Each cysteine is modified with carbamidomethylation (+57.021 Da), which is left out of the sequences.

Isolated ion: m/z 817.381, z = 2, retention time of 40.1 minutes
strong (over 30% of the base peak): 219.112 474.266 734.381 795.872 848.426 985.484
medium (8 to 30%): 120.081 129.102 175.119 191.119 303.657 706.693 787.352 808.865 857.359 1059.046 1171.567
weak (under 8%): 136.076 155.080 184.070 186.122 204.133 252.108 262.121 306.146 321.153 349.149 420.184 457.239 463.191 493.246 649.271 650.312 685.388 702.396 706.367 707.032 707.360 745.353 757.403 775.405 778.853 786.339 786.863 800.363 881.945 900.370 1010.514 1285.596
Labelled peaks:
m/z 175.12: y1 +R
m/z 474.27: y4 +PTT
m/z 734.38: y6 +PY
m/z 848.43: y7 +N
m/z 985.48: y8 +H
m/z 493.25: y8^2
m/z 1171.57: y9 +W
m/z 1285.60: y10 +N
m/z 745.35: y12^2 +GF
m/z 349.15: b3 +[Carbamyl]-TGF
m/z 463.19: b4 +N
m/z 649.27: b5 +W
m/z 786.34: b6 +H
m/z 900.37: b7 +N
m/z 457.24: y4-17
m/z 184.07: b2-18
m/z 321.15: a3
m/z 808.87: prec-17^2
m/z 252.11: internal-HN
m/z 262.12: internal-FN
m/z 120.08: imm(F)
m/z 136.08: imm(Y)
Likeliest peptide: [Carbamyl]-TGFNWHNPYPTTR (0.90)
Matched intensity: 57%
Backbone bonds with an ion: 8 of 12
Measured neutral mass: 1632.747 Da

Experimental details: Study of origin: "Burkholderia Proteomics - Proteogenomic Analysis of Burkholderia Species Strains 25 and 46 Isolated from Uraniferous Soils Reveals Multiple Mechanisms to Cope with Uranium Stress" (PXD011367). Material from Burkholderia sp. H5.7(2011) was analysed. Recorded for this sample: strain: SRS-46; genome: SAMN08567954; material: cells; treatment: uranyl nitrate; dose: 1000 µM uranium; time: 1 day; medium: 4 M medium with 0.04% yeast extract. Digestion of the proteins employed trypsin. Spectra were acquired on Q Exactive.